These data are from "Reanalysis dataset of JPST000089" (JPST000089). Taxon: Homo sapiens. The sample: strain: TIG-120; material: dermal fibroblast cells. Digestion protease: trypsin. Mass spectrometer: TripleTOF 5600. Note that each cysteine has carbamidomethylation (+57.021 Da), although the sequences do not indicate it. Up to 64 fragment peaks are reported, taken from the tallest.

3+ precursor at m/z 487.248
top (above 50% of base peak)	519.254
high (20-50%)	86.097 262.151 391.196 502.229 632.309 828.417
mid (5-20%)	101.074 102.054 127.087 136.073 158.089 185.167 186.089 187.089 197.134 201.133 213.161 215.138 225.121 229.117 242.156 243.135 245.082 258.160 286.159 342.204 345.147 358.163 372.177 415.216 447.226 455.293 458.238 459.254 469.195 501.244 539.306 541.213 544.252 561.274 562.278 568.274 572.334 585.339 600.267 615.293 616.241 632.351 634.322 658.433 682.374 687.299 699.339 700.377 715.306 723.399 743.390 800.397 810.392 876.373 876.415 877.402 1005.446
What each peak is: 262.151 is y2, 391.196 is y3, 519.254 is y4, 632.351 is y5, 876.415 is y7, 1005.446 is y8, 213.161 is b2, 342.204 is b3, 455.293 is b4, 699.339 is b6, 828.417 is b7, 158.089 is y1-NH3, 501.244 is y4-H2O, 502.229 is y4-NH3, 615.293 is y5-NH3, 743.390 is y6-H2O, 372.177 is y6-H2O++, 810.392 is b7-H2O, 185.167 is a2, 215.138 is LE-CO internal, 225.121 is LE-H2O internal, 242.156 is LQ internal, 243.135 is LE internal, 245.082 is ED internal, 345.147 is QES internal, 358.163 is LED internal, 86.097 is imm. L/I, 101.074 is imm. Q, 102.054 is imm. E
Ranked matches: {"VLELEDELQESR": 0.99}
PTMs: none; Formula: C61H102N16O25; Calculated monoisotopic mass: 1458.7202 Da; Share of listed intensity explained: 63%; Species: Homo sapiens